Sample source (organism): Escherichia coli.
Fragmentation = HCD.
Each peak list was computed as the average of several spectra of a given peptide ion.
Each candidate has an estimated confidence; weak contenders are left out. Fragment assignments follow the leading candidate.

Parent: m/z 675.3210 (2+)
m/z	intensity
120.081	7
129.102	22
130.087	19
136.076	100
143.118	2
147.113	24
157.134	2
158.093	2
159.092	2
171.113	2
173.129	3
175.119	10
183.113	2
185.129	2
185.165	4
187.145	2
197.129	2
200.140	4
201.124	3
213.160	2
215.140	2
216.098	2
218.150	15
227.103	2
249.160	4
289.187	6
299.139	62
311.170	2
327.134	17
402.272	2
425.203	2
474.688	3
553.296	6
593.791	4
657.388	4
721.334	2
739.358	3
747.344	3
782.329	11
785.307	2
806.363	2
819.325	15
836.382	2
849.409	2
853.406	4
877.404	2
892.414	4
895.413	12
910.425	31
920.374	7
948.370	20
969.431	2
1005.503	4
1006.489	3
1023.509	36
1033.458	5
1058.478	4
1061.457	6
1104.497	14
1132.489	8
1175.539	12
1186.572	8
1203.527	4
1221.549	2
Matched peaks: {"immonium Y": 136.076, "a2": 299.139, "y10": 1023.509, "y9": 910.425, "y1": 147.113, "y1-H2O": 129.102, "b8": 948.370, "y1-NH3": 130.087, "b2": 327.134, "y2": 218.150, "b7": 819.325, "a10": 1104.497, "a11": 1175.539, "b10": 1132.489, "y11": 1186.572, "a8": 920.374, "b9": 1061.457, "y3": 289.187, "a9": 1033.458, "y2-H2O": 200.140, "y8": 853.406, "b11": 1203.527, "y11(2+)": 593.791, "y10-H2O": 1005.503, "y9-H2O": 892.414, "y2-NH3": 201.124, "y7": 739.358, "y10-NH3": 1006.489, "y8-NH3": 836.382, "y4": 402.272, "internal-LG": 171.113, "internal-LG-CO": 143.118, "internal-IA": 185.129, "internal-IA-CO": 157.134}
Putative peptide: YYLGNADEIAAK with a sodium ion in place of a proton (+21.982 Da); the site is not settled (99%)
Species: Escherichia coli